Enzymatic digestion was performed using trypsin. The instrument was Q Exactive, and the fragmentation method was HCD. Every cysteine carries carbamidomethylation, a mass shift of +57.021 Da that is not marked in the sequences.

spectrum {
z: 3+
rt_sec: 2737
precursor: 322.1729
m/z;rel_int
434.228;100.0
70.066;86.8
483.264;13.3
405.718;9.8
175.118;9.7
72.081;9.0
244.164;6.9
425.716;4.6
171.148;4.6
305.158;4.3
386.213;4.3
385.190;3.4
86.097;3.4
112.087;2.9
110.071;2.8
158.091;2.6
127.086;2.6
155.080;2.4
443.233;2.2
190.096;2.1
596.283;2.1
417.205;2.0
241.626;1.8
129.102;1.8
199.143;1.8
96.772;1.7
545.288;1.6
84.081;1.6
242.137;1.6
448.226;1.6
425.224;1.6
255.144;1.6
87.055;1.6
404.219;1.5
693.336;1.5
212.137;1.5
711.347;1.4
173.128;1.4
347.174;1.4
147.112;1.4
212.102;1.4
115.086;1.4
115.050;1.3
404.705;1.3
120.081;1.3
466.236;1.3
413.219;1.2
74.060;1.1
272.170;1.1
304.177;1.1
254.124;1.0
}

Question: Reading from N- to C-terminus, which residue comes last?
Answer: The residue is arginine (R).

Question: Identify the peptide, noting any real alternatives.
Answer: PGGNRPGGPR
Posterior probability: 99%
Could also be: none found

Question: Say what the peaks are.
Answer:
175.118,y1
272.170,y2
386.213,y4
483.264,y5
242.137,y5(2+)
405.718,y8(2+)
434.228,y9(2+)
155.080,b2
212.102,b3
241.626,b5(2+)
693.336,b8
347.174,b8(2+)
158.091,y1-NH3
255.144,y2-NH3
466.236,y5-NH3
425.716,y9-NH3(2+)
127.086,a2
115.050,int(GG)
385.190,int(GGNR)
425.224,int(GNRP)
70.066,imm. P
87.055,imm. N
112.087,imm. R-NH3

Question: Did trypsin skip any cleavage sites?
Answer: No missed cleavages.

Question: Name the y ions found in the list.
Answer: y1, y2, y4, y5, y8 and y9.